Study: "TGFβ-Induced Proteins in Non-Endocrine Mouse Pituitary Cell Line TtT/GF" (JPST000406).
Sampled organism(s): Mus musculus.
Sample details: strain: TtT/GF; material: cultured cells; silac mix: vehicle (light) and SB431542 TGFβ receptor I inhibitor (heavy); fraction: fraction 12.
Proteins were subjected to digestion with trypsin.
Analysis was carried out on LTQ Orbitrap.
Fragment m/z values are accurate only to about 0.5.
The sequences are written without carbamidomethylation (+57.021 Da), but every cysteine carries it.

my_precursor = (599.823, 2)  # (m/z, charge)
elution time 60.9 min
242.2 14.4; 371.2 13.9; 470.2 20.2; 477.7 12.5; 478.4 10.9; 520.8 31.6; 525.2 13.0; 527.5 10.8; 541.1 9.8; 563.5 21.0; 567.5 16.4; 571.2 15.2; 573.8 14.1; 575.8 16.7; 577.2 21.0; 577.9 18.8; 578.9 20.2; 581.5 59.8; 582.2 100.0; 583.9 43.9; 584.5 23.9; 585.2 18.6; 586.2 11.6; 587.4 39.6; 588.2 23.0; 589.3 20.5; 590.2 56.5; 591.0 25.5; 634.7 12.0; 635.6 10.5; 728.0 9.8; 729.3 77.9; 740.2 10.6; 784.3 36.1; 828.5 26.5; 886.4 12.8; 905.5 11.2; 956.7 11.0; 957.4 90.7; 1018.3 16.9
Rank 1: LQEVFGCAIR(+6.02), 0.99
Chemical formula: C46[13C]6H85N15O15S | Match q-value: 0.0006 | Protein's organism: Mus musculus | Order not shown by the fragments: L1-Q2, C7-A8
Fragment annotation:
242.2 → b2
371.2 → b3
470.2 → b4
525.2 → y4
582.2 → y5
729.3 → y6
828.5 → y7
905.5 → b8
957.4 → y8
1018.3 → b9